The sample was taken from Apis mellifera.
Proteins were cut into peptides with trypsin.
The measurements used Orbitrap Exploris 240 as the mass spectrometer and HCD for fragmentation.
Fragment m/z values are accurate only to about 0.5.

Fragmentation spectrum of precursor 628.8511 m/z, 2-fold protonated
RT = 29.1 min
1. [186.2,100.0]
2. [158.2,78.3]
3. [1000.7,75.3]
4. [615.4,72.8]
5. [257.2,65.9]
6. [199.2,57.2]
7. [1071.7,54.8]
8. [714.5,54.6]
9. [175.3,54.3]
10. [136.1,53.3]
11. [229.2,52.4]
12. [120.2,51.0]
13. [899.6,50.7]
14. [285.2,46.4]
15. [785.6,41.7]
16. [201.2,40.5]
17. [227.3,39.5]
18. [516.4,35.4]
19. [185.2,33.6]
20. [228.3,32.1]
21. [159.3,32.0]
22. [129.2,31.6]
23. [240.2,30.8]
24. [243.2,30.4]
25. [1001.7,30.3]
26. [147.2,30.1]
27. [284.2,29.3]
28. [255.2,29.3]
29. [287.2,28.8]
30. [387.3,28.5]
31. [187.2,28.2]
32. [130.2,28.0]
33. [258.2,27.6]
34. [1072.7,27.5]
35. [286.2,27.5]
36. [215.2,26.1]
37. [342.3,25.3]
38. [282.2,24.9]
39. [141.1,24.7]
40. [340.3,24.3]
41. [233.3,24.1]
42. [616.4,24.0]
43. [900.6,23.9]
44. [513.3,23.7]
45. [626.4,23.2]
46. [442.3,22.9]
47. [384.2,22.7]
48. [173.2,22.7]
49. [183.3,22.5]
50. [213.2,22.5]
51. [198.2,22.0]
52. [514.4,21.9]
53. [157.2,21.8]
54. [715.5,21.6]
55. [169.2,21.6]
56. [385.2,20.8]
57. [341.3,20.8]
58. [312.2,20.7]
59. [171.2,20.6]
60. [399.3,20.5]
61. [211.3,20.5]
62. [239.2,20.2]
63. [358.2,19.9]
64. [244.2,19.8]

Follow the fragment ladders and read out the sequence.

Taking the precursor at m/z 628.8511 with its charge of 2+, we get a neutral mass of 1255.688 Da.

y ions: C-terminus first, starting mass water plus a proton (19.018):
y1 175.3: +156.3 = R
y3 387.3: +212.0 = a gap, perhaps D + P, or L/I + V
y4 516.4: +129.1 = E
y5 615.4: +99.0 = V
y6 714.5: +99.1 = V
y7 785.6: +71.1 = A
y8 899.6: +114.0 = N
y9 1000.7: +101.1 = T
y10 1071.7: +71.0 = A
Final y -> MH+: 185.0 = a gap, perhaps A + N, or G + K/Q

b ladder as read from the N-terminus, with a proton (1.007) as the base:
b2 186.2: +185.2 = a gap, perhaps A + N, or G + K/Q
b3 257.2: +71.0 = A
b4 358.2: +101.0 = T

Reading, N- to C-terminus: [gap 185.2]ATNAVVE[gap 212.0]R (unresolved stretches are given as masses).

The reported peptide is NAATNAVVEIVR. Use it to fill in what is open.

185.2: NA, 185.080 by calculation
212.0: IV, 212.152 by calculation
Whole peptide: calculated 1255.688 Da, measured 1255.688.

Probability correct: 0.99
Ions assigned: 157.2 -> y1-H2O+, 158.2 -> a2+, 169.2 -> b2-NH3+, 175.3 -> y1+, 186.2 -> b2+, 229.2 -> a3+, 239.2 -> b3-H2O+, 240.2 -> b3-NH3+, 257.2 -> b3+, 340.3 -> b4-H2O+, 358.2 -> b4+, 387.3 -> y3+, 516.4 -> y4+, 615.4 -> y5+, 616.4 -> y5+ M+1, 714.5 -> y6+, 715.5 -> y6+ M+1, 785.6 -> y7+, 899.6 -> y8+, 900.6 -> y8+ M+1, 1000.7 -> y9+, 1001.7 -> y9+ M+1, 1071.7 -> y10+, 1072.7 -> y10+ M+1